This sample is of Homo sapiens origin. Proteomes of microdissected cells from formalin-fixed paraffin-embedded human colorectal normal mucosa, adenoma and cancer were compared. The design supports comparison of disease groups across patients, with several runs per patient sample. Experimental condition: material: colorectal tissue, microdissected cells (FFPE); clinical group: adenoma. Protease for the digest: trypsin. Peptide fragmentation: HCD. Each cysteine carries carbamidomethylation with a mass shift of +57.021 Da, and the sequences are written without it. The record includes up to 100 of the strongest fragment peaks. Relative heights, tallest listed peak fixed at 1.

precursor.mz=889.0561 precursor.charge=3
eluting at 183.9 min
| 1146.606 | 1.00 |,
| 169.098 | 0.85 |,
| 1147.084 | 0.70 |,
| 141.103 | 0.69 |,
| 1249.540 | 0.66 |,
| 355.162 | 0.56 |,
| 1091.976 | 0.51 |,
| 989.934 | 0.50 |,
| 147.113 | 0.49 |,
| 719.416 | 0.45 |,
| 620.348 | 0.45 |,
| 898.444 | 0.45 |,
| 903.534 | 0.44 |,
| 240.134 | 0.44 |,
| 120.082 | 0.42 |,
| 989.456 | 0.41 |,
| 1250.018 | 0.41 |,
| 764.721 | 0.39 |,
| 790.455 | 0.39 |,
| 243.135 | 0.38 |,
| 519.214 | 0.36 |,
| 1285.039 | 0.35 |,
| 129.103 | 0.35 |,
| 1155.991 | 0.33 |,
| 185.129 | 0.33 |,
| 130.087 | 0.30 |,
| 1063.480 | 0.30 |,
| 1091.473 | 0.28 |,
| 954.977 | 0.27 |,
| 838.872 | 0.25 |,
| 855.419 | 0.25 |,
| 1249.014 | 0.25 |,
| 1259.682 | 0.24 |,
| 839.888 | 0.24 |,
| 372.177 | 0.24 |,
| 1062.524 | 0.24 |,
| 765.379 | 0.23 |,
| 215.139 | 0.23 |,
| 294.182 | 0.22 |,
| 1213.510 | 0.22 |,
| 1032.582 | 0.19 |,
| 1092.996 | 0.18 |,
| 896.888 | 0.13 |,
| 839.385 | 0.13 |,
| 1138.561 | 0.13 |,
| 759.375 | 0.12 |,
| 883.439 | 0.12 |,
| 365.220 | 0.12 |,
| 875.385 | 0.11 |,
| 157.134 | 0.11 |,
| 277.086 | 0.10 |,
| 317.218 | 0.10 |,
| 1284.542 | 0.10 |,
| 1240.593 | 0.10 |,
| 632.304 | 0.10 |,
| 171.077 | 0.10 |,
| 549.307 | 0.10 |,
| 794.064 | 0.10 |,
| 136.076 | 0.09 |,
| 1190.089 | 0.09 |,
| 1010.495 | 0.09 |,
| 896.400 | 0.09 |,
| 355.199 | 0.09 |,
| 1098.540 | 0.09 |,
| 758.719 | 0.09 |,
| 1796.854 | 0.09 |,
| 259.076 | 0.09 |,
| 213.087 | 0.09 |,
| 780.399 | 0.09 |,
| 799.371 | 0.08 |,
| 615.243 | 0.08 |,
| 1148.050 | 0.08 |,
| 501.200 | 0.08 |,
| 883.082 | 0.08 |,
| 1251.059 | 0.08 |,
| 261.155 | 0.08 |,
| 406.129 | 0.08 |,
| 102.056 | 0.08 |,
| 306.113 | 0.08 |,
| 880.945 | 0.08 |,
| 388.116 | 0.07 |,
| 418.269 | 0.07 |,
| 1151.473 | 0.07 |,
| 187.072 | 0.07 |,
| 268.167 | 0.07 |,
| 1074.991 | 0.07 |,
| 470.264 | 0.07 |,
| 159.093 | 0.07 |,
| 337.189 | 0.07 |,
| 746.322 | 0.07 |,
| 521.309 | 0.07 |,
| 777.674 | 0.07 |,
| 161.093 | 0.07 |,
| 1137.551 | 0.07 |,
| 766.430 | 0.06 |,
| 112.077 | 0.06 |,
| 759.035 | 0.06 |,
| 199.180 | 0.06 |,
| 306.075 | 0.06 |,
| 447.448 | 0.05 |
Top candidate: PAADEGFWDCSVCTFRNSAEAFK [fairly confident, 90%]
Mods: only the fixed ones
Mass error: +3.4 ppm
Backbone bonds with an ion: 10 of 22
Observed mass: 2664.146 Da
Order taken from the database: G6-W8, C10-E20
Annotated peaks:
169.098  b2
141.103  a2
355.162  b4
1091.976  y18++ M+1
147.113  y1
240.134  b3
120.082  imm. F
129.103  y1-H2O
1155.991  y19++
130.087  y1-NH3
1091.473  y18++
838.872  y14++
1249.014  y21++
294.182  y2
1213.510  y20++
365.220  y3
1284.542  y22++
896.400  y15++
102.056  imm. E
159.093  imm. W